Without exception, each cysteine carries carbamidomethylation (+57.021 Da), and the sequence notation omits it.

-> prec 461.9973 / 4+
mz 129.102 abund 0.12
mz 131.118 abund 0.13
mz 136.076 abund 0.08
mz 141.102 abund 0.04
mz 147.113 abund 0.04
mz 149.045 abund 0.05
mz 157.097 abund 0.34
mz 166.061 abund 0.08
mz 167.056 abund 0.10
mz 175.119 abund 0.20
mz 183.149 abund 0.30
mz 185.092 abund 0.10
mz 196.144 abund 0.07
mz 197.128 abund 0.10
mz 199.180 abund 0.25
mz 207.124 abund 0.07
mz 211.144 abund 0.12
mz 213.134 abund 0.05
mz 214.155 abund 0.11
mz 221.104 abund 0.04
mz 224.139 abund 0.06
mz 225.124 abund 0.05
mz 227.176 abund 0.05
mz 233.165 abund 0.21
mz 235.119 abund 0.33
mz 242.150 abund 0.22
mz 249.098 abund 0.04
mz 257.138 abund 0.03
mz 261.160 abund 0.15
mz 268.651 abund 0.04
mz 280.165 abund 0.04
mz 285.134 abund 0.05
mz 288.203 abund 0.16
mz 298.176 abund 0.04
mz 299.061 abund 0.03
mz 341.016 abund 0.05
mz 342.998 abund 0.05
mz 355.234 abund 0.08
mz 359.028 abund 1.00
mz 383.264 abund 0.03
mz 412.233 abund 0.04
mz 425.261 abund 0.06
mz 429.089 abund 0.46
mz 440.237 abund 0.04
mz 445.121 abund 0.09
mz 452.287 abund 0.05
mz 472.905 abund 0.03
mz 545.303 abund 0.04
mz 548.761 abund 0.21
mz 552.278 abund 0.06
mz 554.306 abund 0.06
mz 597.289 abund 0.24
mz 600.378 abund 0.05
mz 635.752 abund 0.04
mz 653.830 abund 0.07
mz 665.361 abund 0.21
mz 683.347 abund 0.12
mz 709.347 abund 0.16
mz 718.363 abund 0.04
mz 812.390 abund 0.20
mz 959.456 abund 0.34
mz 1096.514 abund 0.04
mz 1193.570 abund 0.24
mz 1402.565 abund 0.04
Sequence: SPLLQLPHFEEEHLR
Confidence: high
Intensity explained: 36%; Protein match: Translocation protein SEC63 homolog (sec63, A0A8C4DXC7); Position in protein: 380-394; Residues whose order the peaks leave open: L4-Q5
Fragment matches: 157.097 a2 | 175.119 y1 | 185.092 b2 | 213.134 y3++ | 268.651 y4-H2O++ | 280.165 b3-H2O | 288.203 y2 | 298.176 b3 | 355.234 int LLQ | 425.261 y3 | 440.237 y14++++ | 452.287 int PLLQ | 548.761 y8++ | 554.306 y4 | 597.289 y9++ | 653.830 y10++ | 683.347 y5 | 709.347 y11-NH3++ | 812.390 y6 | 959.456 y7 | 1096.514 y8 | 1193.570 y9

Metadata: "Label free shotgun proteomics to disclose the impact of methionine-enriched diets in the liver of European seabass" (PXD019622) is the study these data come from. Origin (species): Dicentrarchus labrax. Conditions of this sample: material: liver; time: 85 days of feeding. For digestion, trypsin was used. Which instrument? Q Exactive.